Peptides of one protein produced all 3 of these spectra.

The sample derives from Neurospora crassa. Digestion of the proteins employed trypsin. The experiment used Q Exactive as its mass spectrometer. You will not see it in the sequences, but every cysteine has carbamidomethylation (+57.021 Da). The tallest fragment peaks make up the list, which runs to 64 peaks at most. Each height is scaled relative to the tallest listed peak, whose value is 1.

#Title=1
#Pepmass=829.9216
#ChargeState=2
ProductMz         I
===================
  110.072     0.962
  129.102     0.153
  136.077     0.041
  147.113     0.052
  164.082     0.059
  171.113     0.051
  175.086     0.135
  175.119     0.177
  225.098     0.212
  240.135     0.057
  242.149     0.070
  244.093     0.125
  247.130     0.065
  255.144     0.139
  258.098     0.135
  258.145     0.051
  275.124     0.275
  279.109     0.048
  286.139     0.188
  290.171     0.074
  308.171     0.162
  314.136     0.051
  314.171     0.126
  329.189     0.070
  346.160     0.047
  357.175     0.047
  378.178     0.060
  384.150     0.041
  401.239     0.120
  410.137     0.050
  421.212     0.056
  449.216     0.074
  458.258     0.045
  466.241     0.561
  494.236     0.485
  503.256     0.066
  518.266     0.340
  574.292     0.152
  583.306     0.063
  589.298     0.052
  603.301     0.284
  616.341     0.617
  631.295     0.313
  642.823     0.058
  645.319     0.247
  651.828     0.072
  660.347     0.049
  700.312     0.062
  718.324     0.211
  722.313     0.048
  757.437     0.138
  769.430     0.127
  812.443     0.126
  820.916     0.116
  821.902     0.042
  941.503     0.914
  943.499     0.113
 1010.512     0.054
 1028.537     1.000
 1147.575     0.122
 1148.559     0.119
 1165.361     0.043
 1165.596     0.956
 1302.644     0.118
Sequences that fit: {"ADVAHHSPIDLSSGPR": "90%"}
Matched peaks:
y1: 175.119
y3: 329.189
y5: 503.256
y6: 616.341
y9: 941.503
y10: 1028.537
y11: 1165.596
y11(2+): 583.306
y12: 1302.644
y12(2+): 651.828
b3: 286.139
b4: 357.175
b5: 494.236
b6: 631.295
b7: 718.324
y2-NH3: 255.144
y10-H2O: 1010.512
y11-H2O: 1147.575
y11-NH3: 1148.559
y11-H2O(2+): 574.292
y12-H2O(2+): 642.823
b7-H2O: 700.312
a3: 258.145
a5: 466.241
a6: 603.301
prec-H2O(2+): 820.916
internal VA: 171.113
internal HS: 225.098
internal HH-CO: 247.130
internal HH: 275.124
internal VAH: 308.171
internal AHH: 346.160
Imm-H: 110.072

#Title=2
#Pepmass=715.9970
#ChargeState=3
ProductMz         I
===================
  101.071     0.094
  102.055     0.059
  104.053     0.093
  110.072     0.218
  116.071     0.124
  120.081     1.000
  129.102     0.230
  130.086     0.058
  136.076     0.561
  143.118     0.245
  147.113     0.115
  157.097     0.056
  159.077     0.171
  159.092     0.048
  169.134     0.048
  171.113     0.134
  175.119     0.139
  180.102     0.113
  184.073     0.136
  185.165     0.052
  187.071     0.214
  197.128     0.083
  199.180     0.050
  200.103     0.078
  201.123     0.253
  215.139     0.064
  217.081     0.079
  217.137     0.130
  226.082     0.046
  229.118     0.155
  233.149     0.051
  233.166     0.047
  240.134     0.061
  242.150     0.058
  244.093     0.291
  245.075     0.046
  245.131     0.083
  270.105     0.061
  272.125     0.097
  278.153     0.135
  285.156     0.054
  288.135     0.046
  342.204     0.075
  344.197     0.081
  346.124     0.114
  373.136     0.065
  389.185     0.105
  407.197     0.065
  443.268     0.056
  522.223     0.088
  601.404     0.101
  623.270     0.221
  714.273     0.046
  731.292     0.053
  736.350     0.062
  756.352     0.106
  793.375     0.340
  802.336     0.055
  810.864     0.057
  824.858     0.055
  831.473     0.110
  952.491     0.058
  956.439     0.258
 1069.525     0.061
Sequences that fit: {"AVNEEGMAQFLYGITDEMK": "99%"}
Matched peaks:
y1: 147.113
y2: 278.153
y3: 407.197
y4: 522.223
y5: 623.270
y6: 736.350
y7: 793.375
y8: 956.439
y9: 1069.525
b2: 171.113
b3: 285.156
b8: 802.336
y1-H2O: 129.102
y1-NH3: 130.086
y3-H2O: 389.185
b7-NH3: 714.273
a2: 143.118
internal EG-CO: 159.077
internal EG: 187.071
internal IT-H2O: 197.128
internal AQ: 200.103
internal IT: 215.139
internal TD: 217.081
internal NE-H2O: 226.082
internal NE: 244.093
internal DE: 245.075
internal TDE: 346.124
internal NEE: 373.136
Imm-Q: 101.071
Imm-E: 102.055
Imm-M: 104.053
Imm-F: 120.081
Imm-Y: 136.076

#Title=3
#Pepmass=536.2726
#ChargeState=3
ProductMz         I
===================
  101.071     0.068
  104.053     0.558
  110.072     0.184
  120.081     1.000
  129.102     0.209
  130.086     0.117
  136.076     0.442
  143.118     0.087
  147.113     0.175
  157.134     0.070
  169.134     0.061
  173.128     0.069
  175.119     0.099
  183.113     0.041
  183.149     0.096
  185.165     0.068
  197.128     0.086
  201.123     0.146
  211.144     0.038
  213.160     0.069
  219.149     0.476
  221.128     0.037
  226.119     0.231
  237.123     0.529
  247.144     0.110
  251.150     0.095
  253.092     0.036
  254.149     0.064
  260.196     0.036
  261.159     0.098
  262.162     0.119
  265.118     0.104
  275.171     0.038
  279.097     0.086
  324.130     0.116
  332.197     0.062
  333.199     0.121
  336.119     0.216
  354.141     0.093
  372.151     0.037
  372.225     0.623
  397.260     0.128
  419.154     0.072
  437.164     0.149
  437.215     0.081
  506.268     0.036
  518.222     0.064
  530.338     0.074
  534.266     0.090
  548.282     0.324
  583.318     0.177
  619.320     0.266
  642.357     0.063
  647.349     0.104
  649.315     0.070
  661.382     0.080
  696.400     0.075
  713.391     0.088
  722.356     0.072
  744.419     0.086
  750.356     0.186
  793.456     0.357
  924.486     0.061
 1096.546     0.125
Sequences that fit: {"VFTYGDMPLADHLK": "99%"}
Matched peaks:
y1: 147.113
y2: 260.196
y3: 397.260
y5: 583.318
y6: 696.400
y7: 793.456
y8: 924.486
y10: 1096.546
b2: 247.144
y1-H2O: 129.102
y1-NH3: 130.086
a2: 219.149
internal PL-CO: 183.149
internal PL: 211.144
internal TY-CO: 237.123
internal HL: 251.150
internal DH: 253.092
internal TY: 265.118
internal ADH: 324.130
internal YGD: 336.119
internal TYGD: 437.164
internal LADH: 437.215
internal PLADH: 534.266
internal PLADHL: 647.349
Imm-M: 104.053
Imm-H: 110.072
Imm-F: 120.081
Imm-Y: 136.076

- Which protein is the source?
  Presequence protease, mitochondrial (cym-1, Q7S7C0).

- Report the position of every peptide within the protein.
  VFTYGDMPLADHLK (253-266), ADVAHHSPIDLSSGPR (280-295), AVNEEGMAQFLYGITDEMK (935-953).

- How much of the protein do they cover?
  The coverage comes to 49 of 1012 residues, or 5%.